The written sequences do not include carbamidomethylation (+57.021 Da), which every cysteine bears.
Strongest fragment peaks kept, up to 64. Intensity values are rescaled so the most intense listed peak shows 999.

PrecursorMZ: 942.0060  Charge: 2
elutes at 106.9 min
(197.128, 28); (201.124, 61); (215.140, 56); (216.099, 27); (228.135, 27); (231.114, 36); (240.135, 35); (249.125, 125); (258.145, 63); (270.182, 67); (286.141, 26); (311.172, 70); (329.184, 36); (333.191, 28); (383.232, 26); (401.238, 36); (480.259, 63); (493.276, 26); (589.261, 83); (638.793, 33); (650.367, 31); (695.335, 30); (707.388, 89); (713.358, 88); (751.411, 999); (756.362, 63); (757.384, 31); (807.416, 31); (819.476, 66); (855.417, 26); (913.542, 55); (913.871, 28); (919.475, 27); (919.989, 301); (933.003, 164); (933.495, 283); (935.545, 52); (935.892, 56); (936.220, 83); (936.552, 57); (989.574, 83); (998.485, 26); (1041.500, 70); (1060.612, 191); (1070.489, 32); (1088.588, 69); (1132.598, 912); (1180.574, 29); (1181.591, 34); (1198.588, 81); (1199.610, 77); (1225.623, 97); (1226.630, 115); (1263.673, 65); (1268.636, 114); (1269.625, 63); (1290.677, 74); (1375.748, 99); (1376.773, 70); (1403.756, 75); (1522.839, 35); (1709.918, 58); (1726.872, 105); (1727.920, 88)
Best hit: no peptide assigned
Observed mass: 1881.997 Da

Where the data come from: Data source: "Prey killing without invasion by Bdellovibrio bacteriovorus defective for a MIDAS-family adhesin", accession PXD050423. Conditions of this sample: organism: Escherichia coli prey with Bdellovibrio bacteriovorus predator; strain: B. bacteriovorus HD100 Δbd0875 on E. coli S17-1; material: empty bdelloplasts enriched by Percoll gradient; genotype: predator deletion of bd0875 (MIDAS adhesin). Protease for the digest: trypsin. Fragmentation was carried out by HCD, with Q Exactive as the instrument.